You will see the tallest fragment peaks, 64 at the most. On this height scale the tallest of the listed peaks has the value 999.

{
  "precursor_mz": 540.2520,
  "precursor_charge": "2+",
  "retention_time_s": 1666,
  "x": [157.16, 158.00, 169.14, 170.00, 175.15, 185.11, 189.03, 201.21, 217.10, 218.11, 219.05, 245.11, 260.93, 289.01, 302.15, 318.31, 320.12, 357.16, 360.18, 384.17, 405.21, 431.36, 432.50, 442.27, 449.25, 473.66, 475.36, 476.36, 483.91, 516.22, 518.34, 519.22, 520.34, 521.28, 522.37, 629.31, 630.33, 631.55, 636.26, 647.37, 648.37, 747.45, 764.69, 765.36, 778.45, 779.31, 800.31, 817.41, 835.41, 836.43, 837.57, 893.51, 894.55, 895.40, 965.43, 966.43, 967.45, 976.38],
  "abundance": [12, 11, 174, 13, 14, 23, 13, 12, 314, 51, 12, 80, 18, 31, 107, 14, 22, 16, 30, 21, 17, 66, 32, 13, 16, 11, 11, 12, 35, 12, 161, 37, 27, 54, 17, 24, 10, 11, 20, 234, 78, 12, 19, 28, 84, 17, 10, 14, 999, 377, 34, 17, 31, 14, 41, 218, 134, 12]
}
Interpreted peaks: 360.18 = y4+; 431.36 = y5+ +A; 518.34 = y6+ +S; 647.37 = y7+ +E; 778.45 = y8+ +M; 835.41 = y9+ +G; 966.43 = y10+ +M; 483.91 = y10++; 245.11 = b2+ +IM; 302.15 = b3+ +G; 629.31 = y7-H2O+; 217.10 = a2+; 519.22 = y6+ M+1; 648.37 = y7+ M+1; 779.31 = y8+ M+1; 836.43 = y9+ M+1; 967.45 = y10+ M+1
Likeliest peptide: IMGMESAAGGR
Confidence: confident, 99%
Modifications: none; Molecular formula: C42H74N14O15S2; Calculated mass: 1078.4899 Da; Share of listed intensity explained: 76%; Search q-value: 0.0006; Precursor neutral mass: 1078.489 Da

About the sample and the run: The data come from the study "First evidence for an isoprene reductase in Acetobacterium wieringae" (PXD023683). Sample details: organism: enrichment culture (Acetobacterium wieringae and Comamonas sp.); material: cells; medium: H2/bicarbonate minimal medium; treatment: isoprene; time: 10 days. For digestion, trypsin was used. MS instrument: Orbitrap Fusion Lumos | fragmentation: HCD. The fragment scans are low resolution (about ±0.5 m/z).